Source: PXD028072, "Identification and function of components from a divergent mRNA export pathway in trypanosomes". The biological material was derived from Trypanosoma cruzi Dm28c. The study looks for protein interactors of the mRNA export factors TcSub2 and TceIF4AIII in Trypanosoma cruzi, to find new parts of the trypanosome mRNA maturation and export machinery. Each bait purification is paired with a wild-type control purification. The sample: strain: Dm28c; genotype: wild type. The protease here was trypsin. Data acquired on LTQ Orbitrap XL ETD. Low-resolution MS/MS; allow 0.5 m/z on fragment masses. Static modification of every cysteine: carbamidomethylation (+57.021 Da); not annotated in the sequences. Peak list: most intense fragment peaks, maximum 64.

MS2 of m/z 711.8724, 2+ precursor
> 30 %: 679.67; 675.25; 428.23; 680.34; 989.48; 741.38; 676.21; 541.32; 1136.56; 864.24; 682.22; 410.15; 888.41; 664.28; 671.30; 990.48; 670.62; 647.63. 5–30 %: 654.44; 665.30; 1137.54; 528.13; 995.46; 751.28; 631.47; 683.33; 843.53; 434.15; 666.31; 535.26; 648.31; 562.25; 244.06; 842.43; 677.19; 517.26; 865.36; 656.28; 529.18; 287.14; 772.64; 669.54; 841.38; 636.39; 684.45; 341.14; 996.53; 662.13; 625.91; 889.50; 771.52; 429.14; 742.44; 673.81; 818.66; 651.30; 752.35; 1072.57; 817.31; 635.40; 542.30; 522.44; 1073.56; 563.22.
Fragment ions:
m/z 244.06: y2 +PK
m/z 428.23: y4 +PS
m/z 541.32: y5 +I
m/z 654.44: y6 +I
m/z 741.38: y7 +S
m/z 888.41: y8 +F
m/z 989.48: y9 +T
m/z 1136.56: y10 +M[Oxidation]
m/z 287.14: b2 +[Acetyl]-IM
m/z 434.15: b3 +M[Oxidation]
m/z 535.26: b4 +T
m/z 682.22: b5 +F
m/z 995.46: b8 +SII
m/z 410.15: y4-18
m/z 636.39: y6-18
m/z 517.26: b4-18
m/z 664.28: b5-18
m/z 751.28: b6-18
m/z 429.14: y4 M+1
m/z 542.30: y5 M+1
m/z 683.33: b5 M+1
m/z 742.44: y7 M+1
m/z 752.35: b6-18 M+1
m/z 889.50: y8 M+1
m/z 990.48: y9 M+1
m/z 996.53: b8 M+1
m/z 1137.54: y10 M+1
Peptide call: [Acetyl]-IMM[Oxidation]TFSIIPSPK
Match confidence: 65%
Measured neutral mass: 1421.730 Da